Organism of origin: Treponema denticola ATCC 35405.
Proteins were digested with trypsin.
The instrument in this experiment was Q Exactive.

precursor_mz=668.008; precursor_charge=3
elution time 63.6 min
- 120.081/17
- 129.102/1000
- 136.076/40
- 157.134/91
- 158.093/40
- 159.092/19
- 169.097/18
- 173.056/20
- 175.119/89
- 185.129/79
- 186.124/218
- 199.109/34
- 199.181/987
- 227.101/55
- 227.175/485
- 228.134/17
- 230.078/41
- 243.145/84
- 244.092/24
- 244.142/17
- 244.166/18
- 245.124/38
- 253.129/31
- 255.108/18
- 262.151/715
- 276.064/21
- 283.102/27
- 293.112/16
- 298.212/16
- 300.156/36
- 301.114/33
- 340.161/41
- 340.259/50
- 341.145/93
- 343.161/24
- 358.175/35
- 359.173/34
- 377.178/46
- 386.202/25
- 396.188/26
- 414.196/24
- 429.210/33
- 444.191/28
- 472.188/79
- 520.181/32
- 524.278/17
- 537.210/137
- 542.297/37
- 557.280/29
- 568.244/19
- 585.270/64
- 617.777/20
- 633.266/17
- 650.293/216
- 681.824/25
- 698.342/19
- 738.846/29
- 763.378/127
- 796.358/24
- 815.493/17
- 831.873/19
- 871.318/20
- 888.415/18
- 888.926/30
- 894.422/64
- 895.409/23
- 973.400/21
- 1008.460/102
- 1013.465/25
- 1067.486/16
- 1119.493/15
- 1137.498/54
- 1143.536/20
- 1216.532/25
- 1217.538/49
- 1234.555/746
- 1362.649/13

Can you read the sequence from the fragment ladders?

The precursor ion (m/z 668.008, charge 3+) has a neutral mass of 2001.002 Da.

y series read C-terminus first; origin at water plus a proton (19.018):
y1 175.119: +156.101 = R
y2 262.151: +87.032 = S
y3 377.178: +115.027 = D
y4 537.210: +160.032 = C(+57.02)
y5 650.293: +113.083 = L/I
y6 763.378: +113.085 = L/I
y7 894.422: +131.044 = M
y8 1008.460: +114.038 = N
y9 1137.498: +129.038 = E
y10 1234.555: +97.057 = P
y11 1362.649: +128.094 = K
Remainder from the last y ion to MH+: 639.36 = an unread stretch

b-ion ladder, read starting at the N-terminus, from a single proton (1.007):
b2 227.175: +226.168 = tentatively L/I + L/I
b3 340.259: +113.084 = L/I

The complement of y 1362.649 lies 300.11 from b 340.259: a gap (could be H + Y, or N + W, in either order)

These singly charged ions give only part of the sequence: (226.168 Da)L(300.11 Da)KPENMLLC[Carbamidomethyl]DSR. Leu and Ile weigh the same, so both are written L.

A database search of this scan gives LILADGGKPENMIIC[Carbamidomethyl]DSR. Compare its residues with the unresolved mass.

- LI: calculated 226.168, observed 226.168
- ADGG: calculated 300.107, observed 300.11
The whole peptide comes to 2001.002 Da, against 2001.002 measured.

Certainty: confident, 99%
Peak identities:
175.119: y1
262.151: y2
377.178: y3
537.210: y4
650.293: y5
763.378: y6
894.422: y7
1008.460: y8
1137.498: y9
1234.555: y10
617.777: y10 2+
1362.649: y11
681.824: y11 2+
738.846: y13 2+
796.358: y14 2+
831.873: y15 2+
888.415: y16 2+
227.175: b2
340.259: b3
158.093: y1-NH3
244.142: y2-H2O
245.124: y2-NH3
359.173: y3-H2O
520.181: y4-NH3
633.266: y5-NH3
1119.493: y9-H2O
1216.532: y10-H2O
1217.538: y10-NH3
199.181: a2
157.134: int. LA-CO
173.056: int. DG
185.129: int. LA
186.124: int. GK
199.109: int. PE-CO
227.101: int. PE
230.078: int. DGG
243.145: int. GGK
244.092: int. EN
276.064: int. C[Carbamidomethyl]D
298.212: int. ILA
300.156: int. LAD
301.114: int. ADGG
341.145: int. PEN
358.175: int. DGGK
472.188: int. PENM
585.270: int. PENMI